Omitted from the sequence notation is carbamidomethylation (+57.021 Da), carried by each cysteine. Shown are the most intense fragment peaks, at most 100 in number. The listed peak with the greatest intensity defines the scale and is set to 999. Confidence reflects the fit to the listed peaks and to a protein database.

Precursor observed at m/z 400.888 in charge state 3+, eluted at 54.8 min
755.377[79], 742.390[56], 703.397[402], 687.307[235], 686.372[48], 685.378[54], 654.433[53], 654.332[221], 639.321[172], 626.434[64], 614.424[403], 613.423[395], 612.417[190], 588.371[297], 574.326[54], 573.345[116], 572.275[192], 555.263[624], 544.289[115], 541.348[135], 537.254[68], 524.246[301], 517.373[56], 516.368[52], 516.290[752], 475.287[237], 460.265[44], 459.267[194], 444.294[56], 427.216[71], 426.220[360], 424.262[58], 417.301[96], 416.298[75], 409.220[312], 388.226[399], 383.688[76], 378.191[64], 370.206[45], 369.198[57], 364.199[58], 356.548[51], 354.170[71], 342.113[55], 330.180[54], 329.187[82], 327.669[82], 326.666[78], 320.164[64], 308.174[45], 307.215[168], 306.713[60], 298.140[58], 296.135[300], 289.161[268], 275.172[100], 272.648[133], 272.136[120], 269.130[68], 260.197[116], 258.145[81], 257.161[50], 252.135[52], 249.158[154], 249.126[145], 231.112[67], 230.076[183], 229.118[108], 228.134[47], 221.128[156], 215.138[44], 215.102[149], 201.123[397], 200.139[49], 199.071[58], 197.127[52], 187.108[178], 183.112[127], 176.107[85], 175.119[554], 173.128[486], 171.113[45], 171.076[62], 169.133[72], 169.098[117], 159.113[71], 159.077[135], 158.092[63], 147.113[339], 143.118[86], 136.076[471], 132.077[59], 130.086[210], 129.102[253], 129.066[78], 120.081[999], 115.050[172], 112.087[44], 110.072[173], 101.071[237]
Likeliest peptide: TGHIYLGAVNR
Est. probability: 0.99
Intensity explained: 26%
Bonds covered: 9 of 10
Protein's organism: Mus musculus
Precursor neutral mass: 1199.642 Da
Matched peaks: {"y5": 516.290, "y1": 175.119, "Y immonium": 136.076, "y3": 388.226, "b4": 409.220, "b3": 296.135, "y2": 289.161, "y4": 459.267, "b5": 572.275, "H immonium": 110.072, "b2": 159.077, "y2-NH3": 272.136, "a5": 544.289, "y1-NH3": 158.092, "b7": 742.390, "internal GAV": 228.134, "internal GHI": 308.174, "R-NH3 immonium": 112.087}

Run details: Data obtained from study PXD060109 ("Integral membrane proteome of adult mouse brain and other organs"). This sample is of Mus musculus origin. Sample conditions: genotype: wild type; material: forebrain; extract: integral membrane fraction (carbonate-extracted); time: adult. The sample was digested using trypsin.